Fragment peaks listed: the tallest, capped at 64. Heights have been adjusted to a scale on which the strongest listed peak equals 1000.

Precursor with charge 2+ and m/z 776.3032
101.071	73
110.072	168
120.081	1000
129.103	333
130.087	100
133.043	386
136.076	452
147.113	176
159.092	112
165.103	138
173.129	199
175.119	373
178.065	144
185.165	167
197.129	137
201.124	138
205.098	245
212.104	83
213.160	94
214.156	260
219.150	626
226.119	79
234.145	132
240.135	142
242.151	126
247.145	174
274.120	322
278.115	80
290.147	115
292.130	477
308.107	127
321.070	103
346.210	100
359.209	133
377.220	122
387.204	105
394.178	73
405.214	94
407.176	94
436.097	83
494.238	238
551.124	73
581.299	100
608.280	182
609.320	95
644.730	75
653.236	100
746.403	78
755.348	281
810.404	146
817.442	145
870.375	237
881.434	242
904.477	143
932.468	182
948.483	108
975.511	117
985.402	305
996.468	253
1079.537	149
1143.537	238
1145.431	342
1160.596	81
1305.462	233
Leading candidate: VFC(+57.02)C(+57.02)DDFNGFDR
Estimated confidence: near certain
PTMs: carbamidomethylation on C3 and carbamidomethylation on C4
Chemical formula: C66H90N18O22S2
Mass error: -0.0 ppm
Intensity explained: 40%
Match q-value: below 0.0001
Measured neutral mass: 1550.592 Da
Annotation: 120.081 (immonium F), 133.043 (immonium C(cam)), 175.119 (y1), 219.150 (a2), 247.145 (b2), 290.147 (y2), 407.176 (b3), 436.097 (internal C(+57.02)C(+57.02)D), 494.238 (y4), 551.124 (internal C(+57.02)C(+57.02)DD), 608.280 (y5), 653.236 (y10 2+), 755.348 (y6), 870.375 (y7), 985.402 (y8), 1145.431 (y9), 1305.462 (y10)

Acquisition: Conditions of this sample: organism: mouse cecal microbiota; treatment: 100% U-13C glucose labelling; medium: deoxygenated M9 medium with 0.3 g/L sodium thioglycolate; setting: anaerobic incubation. For digestion, trypsin was used. Data were collected with HCD fragmentation on Orbitrap Fusion Lumos.